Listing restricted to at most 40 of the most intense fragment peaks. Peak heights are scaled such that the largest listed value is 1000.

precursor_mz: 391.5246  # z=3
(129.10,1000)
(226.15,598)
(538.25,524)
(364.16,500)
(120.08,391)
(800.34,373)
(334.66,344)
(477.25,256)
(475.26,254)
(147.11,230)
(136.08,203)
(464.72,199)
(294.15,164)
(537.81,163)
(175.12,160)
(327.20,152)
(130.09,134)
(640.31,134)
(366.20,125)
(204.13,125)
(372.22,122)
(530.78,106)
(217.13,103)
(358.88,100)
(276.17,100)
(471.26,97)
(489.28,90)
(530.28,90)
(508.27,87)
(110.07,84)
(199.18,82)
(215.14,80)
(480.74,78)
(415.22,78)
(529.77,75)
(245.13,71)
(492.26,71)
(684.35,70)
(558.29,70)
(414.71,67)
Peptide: PFKC[Carbamidomethyl]YIC[Carbamidomethyl]GK
Match confidence: 99%
PTMs: carbamidomethylation on C4 and carbamidomethylation on C7 | Molecular formula: C53H81N13O13S2 | Precursor mass error: +0.1 ppm | Residues whose order the peaks leave open: none
Peaks accounted for: [(147.11, "y1"), (204.13, "y2"), (364.16, "y3"), (477.25, "y4"), (640.31, "y5"), (800.34, "y6"), (464.72, "y7 2+"), (538.25, "y8 2+"), (245.13, "b2"), (129.10, "y1-H2O"), (130.09, "y1-NH3"), (217.13, "a2"), (276.17, "int. FK"), (120.08, "immonium F"), (136.08, "immonium Y")]

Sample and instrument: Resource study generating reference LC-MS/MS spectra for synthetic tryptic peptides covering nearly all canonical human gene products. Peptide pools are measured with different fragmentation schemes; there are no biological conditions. Sample conditions: run type: standard. Fragmentation: HCD. Origin: chemical peptide synthesis.